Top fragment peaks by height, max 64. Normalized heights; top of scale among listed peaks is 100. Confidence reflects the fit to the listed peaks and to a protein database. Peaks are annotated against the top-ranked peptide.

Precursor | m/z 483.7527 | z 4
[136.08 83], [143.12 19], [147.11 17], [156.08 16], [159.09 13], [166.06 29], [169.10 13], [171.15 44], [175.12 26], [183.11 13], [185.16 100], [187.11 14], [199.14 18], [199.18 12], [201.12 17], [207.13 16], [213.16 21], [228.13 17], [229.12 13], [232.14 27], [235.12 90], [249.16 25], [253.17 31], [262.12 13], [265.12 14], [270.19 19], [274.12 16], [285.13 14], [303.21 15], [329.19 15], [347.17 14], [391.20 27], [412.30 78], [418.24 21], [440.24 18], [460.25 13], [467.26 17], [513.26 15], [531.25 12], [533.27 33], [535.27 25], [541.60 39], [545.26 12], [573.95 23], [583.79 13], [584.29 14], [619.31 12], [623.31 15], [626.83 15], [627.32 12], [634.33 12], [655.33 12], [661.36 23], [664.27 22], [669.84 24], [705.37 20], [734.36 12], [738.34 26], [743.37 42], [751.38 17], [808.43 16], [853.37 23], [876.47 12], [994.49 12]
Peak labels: 147.11 -> y(1) +K; 303.21 -> y(2) +R; 418.24 -> y(3) +D; 533.27 -> y(4) +D; 661.36 -> y(5) +K; 808.43 -> y(6) +F; 440.24 -> y(7)^2 +A; 994.49 -> y(8) +D; 583.79 -> y(10)^2 +TA; 619.31 -> y(11)^2 +A; 669.84 -> y(12)^2 +T; 743.37 -> y(13)^2 +F; 541.60 -> y(14)^3 +H; 573.95 -> y(15)^3 +P; 213.16 -> b(2) +VI; 734.36 -> y(13)-18^2; 627.32 -> b(12)-18^2; 185.16 -> a(2); 584.29 -> y(10)^2 M+1
Best hit: VIPHFTATADAFKDDRK - confident
PTMs: none | Formula: C87H134N24O26 | Monoisotopic mass: 1930.9901 Da | Mass error: -4.3 ppm | Matched intensity: 32% | Bond coverage: 14 of 16 | Species: Homo sapiens | Observed mass: 1930.982 Da

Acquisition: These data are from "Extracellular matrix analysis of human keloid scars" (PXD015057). The sample was sourced from Homo sapiens. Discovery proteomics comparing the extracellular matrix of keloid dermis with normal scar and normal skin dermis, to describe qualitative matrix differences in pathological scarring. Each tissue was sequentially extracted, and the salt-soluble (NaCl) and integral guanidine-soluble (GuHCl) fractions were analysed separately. Sample details: material: dermis (de-epithelialized skin); extract: 0.5 M sodium chloride (loosely bound ECM fraction). Protease used: trypsin. MS/MS acquired on Q Exactive.